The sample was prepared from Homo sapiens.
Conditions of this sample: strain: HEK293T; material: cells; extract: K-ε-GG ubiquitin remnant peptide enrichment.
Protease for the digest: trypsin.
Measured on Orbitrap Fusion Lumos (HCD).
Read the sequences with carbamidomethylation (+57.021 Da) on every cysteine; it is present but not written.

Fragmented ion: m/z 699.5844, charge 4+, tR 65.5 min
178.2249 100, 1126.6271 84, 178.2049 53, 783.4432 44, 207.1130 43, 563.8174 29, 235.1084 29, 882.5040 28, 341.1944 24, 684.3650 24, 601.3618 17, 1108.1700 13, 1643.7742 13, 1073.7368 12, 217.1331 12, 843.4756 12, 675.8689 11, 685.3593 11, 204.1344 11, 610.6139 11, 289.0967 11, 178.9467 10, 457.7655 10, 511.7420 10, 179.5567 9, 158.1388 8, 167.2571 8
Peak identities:
ion	m/z
y2	204.1344
a2	207.1130
b2	235.1084
int. CQ	289.0967
y3	341.1944
y10++	563.8174
y6	684.3650
y7	783.4432
y8	882.5040
y10	1126.6271
Proposed peptides:
#1 YATTGK[GG]CELENCQPFVVETLHGK (strong)
Modified residues: a diglycine remnant of ubiquitin on K6
Molecular formula: C120H187N33O40S2
Intensity explained: 50%
Backbone bonds with an ion: 7 of 22
Protein match: Amidophosphoribosyltransferase (PPAT, Q06203)
Location: 94-116
Protein's organism: Homo sapiens
Neutral mass: 2794.308 Da